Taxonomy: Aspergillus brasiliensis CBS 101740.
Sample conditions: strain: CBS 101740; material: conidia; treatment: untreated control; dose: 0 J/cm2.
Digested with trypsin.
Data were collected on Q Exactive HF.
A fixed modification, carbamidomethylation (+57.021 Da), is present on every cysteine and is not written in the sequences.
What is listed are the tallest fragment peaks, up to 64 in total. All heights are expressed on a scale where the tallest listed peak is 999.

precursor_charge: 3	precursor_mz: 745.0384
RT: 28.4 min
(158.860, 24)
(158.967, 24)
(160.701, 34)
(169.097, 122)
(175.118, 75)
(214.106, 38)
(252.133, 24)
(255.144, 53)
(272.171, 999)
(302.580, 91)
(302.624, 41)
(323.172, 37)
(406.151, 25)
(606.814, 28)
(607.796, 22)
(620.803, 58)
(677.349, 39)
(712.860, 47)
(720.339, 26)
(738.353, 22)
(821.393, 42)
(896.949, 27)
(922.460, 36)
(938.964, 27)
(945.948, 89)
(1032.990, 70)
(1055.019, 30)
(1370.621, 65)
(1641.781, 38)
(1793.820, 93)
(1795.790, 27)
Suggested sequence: APPGPATPQQTHQLAYTSDPR [strong, 90%]
Formula: C97H149N29O32
Theoretical neutral mass: 2232.0923 Da
Backbone bonds with an ion: 8 of 20
Organism: Aspergillus brasiliensis
Measured neutral mass: 2232.093 Da
Fragment ions: 169.10 (b2), 175.12 (y1), 252.13 (int PPG), 255.14 (y2-NH3), 272.17 (y2), 323.17 (b4), 712.86 (b14++), 720.34 (y6-H2O), 738.35 (y6), 821.39 (y14++), 922.46 (y8), 1032.99 (y19++), 1641.78 (y14)